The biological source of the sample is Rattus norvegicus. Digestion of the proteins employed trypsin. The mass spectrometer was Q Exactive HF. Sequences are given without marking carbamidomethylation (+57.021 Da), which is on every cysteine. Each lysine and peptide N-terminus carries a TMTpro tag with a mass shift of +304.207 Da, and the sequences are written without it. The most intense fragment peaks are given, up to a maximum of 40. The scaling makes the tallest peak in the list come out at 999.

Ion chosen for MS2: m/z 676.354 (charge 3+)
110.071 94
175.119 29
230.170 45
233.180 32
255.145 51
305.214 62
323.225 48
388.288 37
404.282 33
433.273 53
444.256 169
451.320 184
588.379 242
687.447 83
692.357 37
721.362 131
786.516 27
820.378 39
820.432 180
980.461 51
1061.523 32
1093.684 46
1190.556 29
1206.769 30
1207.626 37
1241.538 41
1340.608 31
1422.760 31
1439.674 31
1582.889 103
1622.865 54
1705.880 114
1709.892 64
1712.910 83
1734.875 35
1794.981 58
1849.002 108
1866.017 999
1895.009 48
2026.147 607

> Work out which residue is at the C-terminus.
Lysine (K).

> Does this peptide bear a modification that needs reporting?
No modification to report.

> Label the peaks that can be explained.
y1: 451.32
y2: 588.38
y3: 687.45
y4: 786.52
y7: 1207.63
b1: 433.27
b3: 721.36
b4: 820.43
b5: 980.46
b7: 1241.54
b8: 1340.61
b9: 1439.67
imm(H): 110.07
cleaved tag: 305.21

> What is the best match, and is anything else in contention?
1. QCQVCTCVVHK (prob. 0.99)

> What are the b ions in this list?
b1, b3, b4, b5, b7, b8 and b9.

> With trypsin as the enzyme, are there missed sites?
No.